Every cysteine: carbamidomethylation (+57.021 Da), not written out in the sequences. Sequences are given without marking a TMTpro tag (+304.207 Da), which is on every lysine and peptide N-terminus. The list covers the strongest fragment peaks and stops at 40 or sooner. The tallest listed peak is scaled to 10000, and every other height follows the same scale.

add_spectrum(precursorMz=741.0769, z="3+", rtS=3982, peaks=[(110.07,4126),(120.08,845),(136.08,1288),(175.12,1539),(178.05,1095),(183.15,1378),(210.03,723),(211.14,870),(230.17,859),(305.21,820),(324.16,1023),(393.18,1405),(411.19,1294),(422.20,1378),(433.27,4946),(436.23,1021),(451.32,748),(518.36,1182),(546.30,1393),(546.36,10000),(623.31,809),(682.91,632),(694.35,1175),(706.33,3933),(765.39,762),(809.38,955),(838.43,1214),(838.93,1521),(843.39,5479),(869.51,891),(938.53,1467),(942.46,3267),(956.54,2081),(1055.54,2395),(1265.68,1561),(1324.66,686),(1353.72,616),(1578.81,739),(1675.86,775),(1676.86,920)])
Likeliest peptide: QIPPESPILVHCSAGVGR [almost certain, 99%]
Elemental formula: C91[13C]7H162N26[15N]2O28S
Mass error: +3.6 ppm
Explained intensity: 80%
Cleavages seen: 11 of 17
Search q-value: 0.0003
From protein: Receptor-type tyrosine-protein phosphatase eta (Ptprj, Q64455)
Location: 1129-1146
Precursor neutral mass: 2220.209 Da
Residues the ladder does not order: P4-E5, P7-I8, S13-G17
Labelled peaks:
* 175.12 = y1 +R
* 546.30 = y6
* 706.33 = y7 +C
* 843.39 = y8 +H
* 422.20 = y8++
* 942.46 = y9 +V
* 1055.54 = y10 +L
* 1265.68 = y12 +PI
* 1578.81 = y15 +PES
* 1675.86 = y16 +P
* 838.43 = y16++
* 433.27 = b1 +Q
* 546.36 = b2 +I
* 869.51 = b5 +PPE
* 956.54 = b6 +S
* 938.53 = b6-H2O
* 518.36 = a2
* 183.15 = internal-IP-CO
* 211.14 = internal-IP
* 324.16 = internal-PPE
* 411.19 = internal-PPES
* 110.07 = imm(H)
* 305.21 = whole tag
* 838.93 = y16++ 13C
* 1676.86 = y16 13C

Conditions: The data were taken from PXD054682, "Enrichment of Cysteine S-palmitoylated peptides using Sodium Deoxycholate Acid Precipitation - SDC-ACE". Species in the dataset: Acyrthosiphon pisum and Mus musculus. Experimental condition: material: tissue membrane protein fraction (pooled TMT mix of six tissues); tmt channels: kidney, heart, brain, liver, brown adipose tissue, white adipose tissue (2 replicates each), tissue mixture; extract: SDC-ACE enriched de-palmitoylated peptides; method: TMTpro labelling, high pH RP fractionation, Orbitrap Exploris 480, HCD; fraction: high pH fraction 05. Proteins were subjected to digestion with trypsin. Frag. method: HCD.